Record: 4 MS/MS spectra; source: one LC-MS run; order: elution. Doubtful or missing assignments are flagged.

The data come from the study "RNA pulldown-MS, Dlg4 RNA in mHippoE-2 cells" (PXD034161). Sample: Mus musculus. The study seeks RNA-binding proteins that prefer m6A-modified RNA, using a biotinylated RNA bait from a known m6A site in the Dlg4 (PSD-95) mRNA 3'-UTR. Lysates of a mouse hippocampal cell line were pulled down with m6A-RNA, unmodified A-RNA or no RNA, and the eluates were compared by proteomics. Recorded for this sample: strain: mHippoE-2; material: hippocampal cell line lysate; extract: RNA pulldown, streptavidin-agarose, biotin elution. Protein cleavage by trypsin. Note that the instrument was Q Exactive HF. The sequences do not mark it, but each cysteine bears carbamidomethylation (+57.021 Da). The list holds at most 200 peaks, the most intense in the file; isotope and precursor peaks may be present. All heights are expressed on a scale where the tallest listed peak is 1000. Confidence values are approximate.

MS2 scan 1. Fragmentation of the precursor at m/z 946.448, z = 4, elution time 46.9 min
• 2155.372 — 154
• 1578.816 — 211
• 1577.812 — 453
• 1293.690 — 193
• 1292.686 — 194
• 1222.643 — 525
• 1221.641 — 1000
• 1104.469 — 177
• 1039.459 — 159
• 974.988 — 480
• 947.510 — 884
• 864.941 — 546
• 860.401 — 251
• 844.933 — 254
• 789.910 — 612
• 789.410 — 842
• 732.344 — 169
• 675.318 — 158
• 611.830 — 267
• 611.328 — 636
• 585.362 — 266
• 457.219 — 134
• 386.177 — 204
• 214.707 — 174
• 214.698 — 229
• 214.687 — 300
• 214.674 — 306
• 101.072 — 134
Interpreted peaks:
  101.07 Q immonium
  386.18 b3
  457.22 b4
  585.36 y5
  611.33 y11^2+
  611.83 y11^2+ 13C
  675.32 b6
  732.34 b7
  789.41 y15^2+
  789.91 y15^2+ 13C
  844.93 y16-17^2+
  860.40 b8
  1039.46 b22^2+
  1221.64 y11
  1222.64 y11 13C
  1292.69 y12
  1293.69 y12 13C
  1577.81 y15
  1578.82 y15 13C
Call: NRN[Deamidated]AAFGQSGGANSDSNSVGNAQPTSAPSVESHPVLEK
Certainty: tentative
Alternatives: N[Deamidated]RNAAFGQSGGANSDSNSVGNAQPTSAPSVESHPVLEK (speculative)

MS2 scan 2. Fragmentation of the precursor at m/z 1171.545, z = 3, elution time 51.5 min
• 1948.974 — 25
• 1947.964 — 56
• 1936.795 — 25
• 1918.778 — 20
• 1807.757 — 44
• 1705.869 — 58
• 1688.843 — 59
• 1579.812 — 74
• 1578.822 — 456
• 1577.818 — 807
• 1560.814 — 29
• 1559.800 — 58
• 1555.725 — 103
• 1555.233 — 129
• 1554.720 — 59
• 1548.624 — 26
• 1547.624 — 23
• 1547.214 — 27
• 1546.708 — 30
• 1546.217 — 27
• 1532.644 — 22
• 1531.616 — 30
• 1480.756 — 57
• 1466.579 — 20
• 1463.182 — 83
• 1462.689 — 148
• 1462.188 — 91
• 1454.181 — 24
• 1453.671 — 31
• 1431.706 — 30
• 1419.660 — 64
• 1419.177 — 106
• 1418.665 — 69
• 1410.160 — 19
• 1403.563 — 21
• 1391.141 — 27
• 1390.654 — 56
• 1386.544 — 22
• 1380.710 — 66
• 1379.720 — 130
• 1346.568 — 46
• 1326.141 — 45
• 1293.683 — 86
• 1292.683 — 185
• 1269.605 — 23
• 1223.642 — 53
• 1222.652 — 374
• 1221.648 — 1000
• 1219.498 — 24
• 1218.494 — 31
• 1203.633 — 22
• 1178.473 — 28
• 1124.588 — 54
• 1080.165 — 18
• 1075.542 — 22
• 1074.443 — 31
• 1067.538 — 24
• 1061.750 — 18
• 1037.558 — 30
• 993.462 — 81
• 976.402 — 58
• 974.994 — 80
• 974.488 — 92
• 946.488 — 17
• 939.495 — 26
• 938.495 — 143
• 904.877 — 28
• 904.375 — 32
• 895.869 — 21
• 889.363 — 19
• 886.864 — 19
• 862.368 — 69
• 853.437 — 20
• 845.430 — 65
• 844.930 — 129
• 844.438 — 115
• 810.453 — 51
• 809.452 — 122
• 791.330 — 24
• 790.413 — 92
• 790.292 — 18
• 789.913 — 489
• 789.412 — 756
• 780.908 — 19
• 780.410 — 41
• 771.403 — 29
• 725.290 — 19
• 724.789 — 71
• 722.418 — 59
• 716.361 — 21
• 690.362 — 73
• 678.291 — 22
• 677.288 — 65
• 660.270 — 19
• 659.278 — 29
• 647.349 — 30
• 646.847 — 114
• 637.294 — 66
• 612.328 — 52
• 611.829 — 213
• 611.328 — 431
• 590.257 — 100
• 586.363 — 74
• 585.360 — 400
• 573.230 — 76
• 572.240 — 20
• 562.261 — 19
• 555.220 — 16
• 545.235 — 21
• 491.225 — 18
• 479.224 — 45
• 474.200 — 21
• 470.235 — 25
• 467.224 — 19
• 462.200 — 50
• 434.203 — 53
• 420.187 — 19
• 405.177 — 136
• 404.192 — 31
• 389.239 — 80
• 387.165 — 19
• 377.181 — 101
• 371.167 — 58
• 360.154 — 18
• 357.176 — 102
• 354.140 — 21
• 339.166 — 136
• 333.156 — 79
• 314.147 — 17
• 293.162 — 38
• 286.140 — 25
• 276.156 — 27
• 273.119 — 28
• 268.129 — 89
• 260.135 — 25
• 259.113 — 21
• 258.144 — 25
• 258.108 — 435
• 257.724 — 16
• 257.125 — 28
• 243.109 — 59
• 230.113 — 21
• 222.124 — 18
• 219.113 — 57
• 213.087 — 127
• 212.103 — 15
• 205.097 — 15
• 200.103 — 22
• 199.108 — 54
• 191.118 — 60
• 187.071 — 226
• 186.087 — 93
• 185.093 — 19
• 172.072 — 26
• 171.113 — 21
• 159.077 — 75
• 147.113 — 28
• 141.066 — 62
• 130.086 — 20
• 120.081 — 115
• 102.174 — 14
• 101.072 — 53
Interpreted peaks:
  101.07 Q immonium
  120.08 F immonium
  130.09 y1-17
  147.11 y1
  159.08 a2
  171.11 internal PT-28
  172.07 internal GN
  185.09 internal PS
  186.09 internal GQ
  187.07 b2
  191.12 internal AF-28
  199.11 internal PT
  200.10 internal AQ
  205.10 internal FG
  219.11 internal AF
  230.11 a3
  243.11 internal GAN
  258.11 b3
  258.14 y2-18
  259.11 b3 13C
  268.13 internal PTS-18
  273.12 internal GQS
  276.16 y2
  286.14 internal PTS
  314.15 internal NAQ
  333.16 internal FGQ
  354.14 internal ESH
  357.18 internal PTSA
  371.17 internal GNAQ
  377.18 a4
  387.17 b4-18
  389.24 y3
  404.19 internal AFGQ
  405.18 b4
  420.19 internal FGQS
  434.20 a5
  462.20 b5
  562.26 a6
  572.24 b6-18
  573.23 b6-17
  585.36 y5
  586.36 y5 13C
  590.26 b6
  611.33 y11^2+
  611.83 y11^2+ 13C
  612.33 y11^2+ 13C2
  637.29 internal PSVESH
  646.85 y12^2+
  647.35 y12^2+ 13C
  659.28 b7-18
  660.27 b7-17
  677.29 b7
  678.29 b7 13C
  690.36 y13^2+
  722.42 y6
  780.41 y15-18^2+
  780.91 y15-18^2+ 13C
  789.41 y15^2+
  789.91 y15^2+ 13C
  790.41 y15^2+ 13C2
  791.33 b9
  809.45 y7
  810.45 y7 13C
  844.44 y16-18^2+
  853.44 y16^2+
  862.37 b10
  938.50 y8
  939.50 y8 13C
  974.49 y19^2+
  974.99 y19^2+ 13C
  976.40 b11
  1037.56 y9
  1067.54 y21^2+
  1124.59 y10
  1178.47 b13
  1203.63 y11-18
  1221.65 y11
  1222.65 y11 13C
  1292.68 y12
  1293.68 y12 13C
  1326.14 y26^2+
  1379.72 y13
  1410.16 y29-17^2+
  1418.67 y29^2+
  1419.18 y29^2+ 13C
  1453.67 y30-17^2+
  1454.18 y30-17^2+ 13C
  1462.19 y30^2+
  1462.69 y30^2+ 13C
  1463.18 y30^2+ 13C2
  1466.58 b16
  1480.76 y14
  1546.22 y32-17^2+
  1546.71 y32-17^2+ 13C
  1547.21 y32-17^2+ 13C2
  1547.62 b17-18
  1548.62 b17-17
  1554.72 y32^2+
  1555.23 y32^2+ 13C
  1555.73 y32^2+ 13C2
  1559.80 y15-18
  1560.81 y15-18 13C
  1577.82 y15
  1578.82 y15 13C
  1579.81 y15 13C2
  1688.84 y16-17
  1705.87 y16
  1807.76 b20
  1918.78 b21-17
  1947.96 y19
  1948.97 y19 13C
Call: N[Deamidated]AAFGQSGGANSDSNSVGNAQPTSAPSVESHPVLEK
Certainty: firm
Mods: deamidation on N1
Formula: C145H226N44O58
Cleavages seen: 28 of 35
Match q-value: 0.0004
Order not fixed by the main ion series: N1-A2, S12-D13, S14-N15, G18-A20, P32-V33

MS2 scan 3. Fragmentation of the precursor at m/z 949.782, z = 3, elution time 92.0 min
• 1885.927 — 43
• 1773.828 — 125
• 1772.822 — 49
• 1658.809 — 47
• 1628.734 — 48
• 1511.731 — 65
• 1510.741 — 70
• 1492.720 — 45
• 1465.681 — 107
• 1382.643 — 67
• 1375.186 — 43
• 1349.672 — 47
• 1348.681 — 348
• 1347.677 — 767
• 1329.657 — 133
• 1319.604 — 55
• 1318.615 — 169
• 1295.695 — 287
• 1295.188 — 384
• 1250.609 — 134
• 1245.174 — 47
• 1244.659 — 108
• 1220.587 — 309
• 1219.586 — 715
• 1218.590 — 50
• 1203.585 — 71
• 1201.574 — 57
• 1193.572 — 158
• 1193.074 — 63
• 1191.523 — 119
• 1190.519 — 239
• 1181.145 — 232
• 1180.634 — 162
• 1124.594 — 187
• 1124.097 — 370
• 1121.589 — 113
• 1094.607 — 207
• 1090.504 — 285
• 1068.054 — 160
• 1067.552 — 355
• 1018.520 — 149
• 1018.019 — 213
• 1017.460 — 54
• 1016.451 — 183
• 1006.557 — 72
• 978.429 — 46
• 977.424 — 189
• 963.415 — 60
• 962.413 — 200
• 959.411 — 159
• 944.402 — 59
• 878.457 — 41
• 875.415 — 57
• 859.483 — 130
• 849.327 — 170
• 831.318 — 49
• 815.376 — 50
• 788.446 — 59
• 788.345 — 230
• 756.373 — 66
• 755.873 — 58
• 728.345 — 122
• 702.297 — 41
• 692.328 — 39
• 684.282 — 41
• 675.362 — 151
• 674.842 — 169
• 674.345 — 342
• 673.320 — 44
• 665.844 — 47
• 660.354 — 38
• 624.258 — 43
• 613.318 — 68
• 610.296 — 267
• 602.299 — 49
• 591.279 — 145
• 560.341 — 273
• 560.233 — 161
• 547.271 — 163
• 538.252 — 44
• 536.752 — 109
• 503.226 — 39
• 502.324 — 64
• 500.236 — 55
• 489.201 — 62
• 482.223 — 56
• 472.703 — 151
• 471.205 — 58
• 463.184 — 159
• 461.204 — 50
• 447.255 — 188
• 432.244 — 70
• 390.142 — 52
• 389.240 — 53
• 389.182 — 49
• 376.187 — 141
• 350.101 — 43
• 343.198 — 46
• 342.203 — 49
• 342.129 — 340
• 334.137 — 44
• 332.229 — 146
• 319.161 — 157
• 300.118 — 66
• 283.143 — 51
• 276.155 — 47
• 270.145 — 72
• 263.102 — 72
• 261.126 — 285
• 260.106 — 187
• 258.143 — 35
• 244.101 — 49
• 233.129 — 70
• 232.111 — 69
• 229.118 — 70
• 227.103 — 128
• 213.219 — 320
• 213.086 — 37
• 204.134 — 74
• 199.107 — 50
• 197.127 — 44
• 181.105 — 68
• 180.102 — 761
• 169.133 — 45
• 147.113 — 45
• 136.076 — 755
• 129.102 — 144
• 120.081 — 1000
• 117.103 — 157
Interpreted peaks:
  120.08 F immonium
  129.10 y1-18
  136.08 Y immonium
  147.11 y1
  197.13 b2-64
  233.13 a2
  261.13 b2
  300.12 internal SDP
  332.23 y3
  334.14 internal DFA
  342.13 internal PED
  342.20 internal IID
  350.10 internal M[Oxidation]SD
  376.19 internal IDF
  447.26 y4
  463.18 b4
  489.20 internal PEDF
  500.24 internal PDSSI
  560.23 b5
  560.34 y5
  613.32 internal PDSSII
  673.32 internal PEDFAI
  674.35 y12^2+
  674.84 y12^2+ 13C
  675.36 y6
  755.87 y13^2+
  756.37 y13^2+ 13C
  788.45 y7
  831.32 b8-18
  849.33 b8
  859.48 y8
  944.40 b9-18
  962.41 b9
  963.42 b9 13C
  1006.56 y9
  1121.59 y10
  1190.52 b11
  1191.52 b11 13C
  1193.07 y21^2+
  1193.57 y21^2+ 13C
  1250.61 y11
  1329.66 y12-18
  1347.68 y12
  1348.68 y12 13C
  1492.72 y13-18
  1510.74 y13
  1772.82 y15
  1885.93 y16
Call: LM[Oxidation]SDPDSSIIDFYPEDFAIDLN[Deamidated]GKK
Certainty: firm
Mods: oxidation on M2 and deamidation on N22
Formula: C127H191N27O45S
Cleavages seen: 19 of 24
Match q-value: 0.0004
Order not fixed by the main ion series: L1-M2, S3-D4, D6-S8, G23-K24

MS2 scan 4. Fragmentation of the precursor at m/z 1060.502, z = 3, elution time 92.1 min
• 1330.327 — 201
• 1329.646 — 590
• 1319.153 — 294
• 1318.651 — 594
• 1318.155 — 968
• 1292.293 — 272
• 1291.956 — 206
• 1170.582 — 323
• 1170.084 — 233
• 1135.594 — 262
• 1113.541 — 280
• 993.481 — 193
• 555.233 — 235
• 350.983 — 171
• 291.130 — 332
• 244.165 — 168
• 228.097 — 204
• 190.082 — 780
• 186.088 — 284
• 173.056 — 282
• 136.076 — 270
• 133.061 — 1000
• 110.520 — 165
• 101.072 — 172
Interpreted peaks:
  101.07 Q immonium
  186.09 b2
  1113.54 y20^2+
  1135.59 y11
  1170.08 y21^2+
  1170.58 y21^2+ 13C
  1318.16 y24^2+
  1318.65 y24^2+ 13C
  1319.15 y24^2+ 13C2
Call: GQEGGDPAQLLESLCSQLCPHGAQALTQGR isolated at M+1
Certainty: tentative